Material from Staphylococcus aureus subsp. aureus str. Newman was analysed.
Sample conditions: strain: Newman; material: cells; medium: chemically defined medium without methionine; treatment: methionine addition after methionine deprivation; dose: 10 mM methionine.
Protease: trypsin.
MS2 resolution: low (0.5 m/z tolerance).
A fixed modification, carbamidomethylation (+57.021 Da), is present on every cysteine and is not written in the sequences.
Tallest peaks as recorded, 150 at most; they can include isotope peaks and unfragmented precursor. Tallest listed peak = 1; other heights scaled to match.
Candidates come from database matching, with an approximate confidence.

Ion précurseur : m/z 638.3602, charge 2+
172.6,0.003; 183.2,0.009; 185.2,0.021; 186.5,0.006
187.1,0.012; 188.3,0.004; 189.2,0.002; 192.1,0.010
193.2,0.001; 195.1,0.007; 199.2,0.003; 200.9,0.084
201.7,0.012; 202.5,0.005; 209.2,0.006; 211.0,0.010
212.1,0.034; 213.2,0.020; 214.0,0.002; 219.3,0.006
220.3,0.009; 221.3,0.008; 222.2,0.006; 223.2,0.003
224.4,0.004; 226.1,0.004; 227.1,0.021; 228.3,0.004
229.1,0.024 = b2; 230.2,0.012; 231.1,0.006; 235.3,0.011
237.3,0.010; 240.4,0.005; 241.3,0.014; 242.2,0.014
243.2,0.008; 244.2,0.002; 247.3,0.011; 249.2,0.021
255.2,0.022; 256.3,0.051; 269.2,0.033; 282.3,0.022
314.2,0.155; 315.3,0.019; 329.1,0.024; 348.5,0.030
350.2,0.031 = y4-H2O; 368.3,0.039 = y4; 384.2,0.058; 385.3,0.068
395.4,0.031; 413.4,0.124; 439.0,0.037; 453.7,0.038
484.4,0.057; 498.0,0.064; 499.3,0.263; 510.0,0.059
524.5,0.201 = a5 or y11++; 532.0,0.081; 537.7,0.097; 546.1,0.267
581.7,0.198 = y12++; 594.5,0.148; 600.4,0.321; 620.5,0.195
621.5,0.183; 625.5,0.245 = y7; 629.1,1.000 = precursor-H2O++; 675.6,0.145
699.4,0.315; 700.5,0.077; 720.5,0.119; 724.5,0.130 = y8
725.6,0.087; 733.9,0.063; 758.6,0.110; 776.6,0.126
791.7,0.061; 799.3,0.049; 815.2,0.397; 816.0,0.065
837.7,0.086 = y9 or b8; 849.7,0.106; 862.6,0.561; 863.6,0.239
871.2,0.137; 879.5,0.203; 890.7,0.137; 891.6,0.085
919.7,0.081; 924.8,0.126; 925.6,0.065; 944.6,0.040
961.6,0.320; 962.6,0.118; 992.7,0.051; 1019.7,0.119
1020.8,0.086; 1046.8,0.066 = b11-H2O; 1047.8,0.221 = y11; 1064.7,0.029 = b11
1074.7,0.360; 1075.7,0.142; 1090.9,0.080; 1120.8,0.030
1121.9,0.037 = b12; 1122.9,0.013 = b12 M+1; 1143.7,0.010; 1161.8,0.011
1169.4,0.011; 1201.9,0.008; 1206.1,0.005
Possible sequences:
- NNPILVGEAGVGK[Label:13C(6)15N(2)], 0.95
Mods: a heavy SILAC label on K13
Mass error: -1.2 ppm
Explained intensity: 23%
Cleavages seen: 7 of 12
Source protein: ATP-dependent Clp protease ATP-binding subunit ClpL (clpL, Q99R88)
Neutral mass: 1274.706 Da
Order not fixed by the main ion series: P3-L5, G7-A9, G10-V11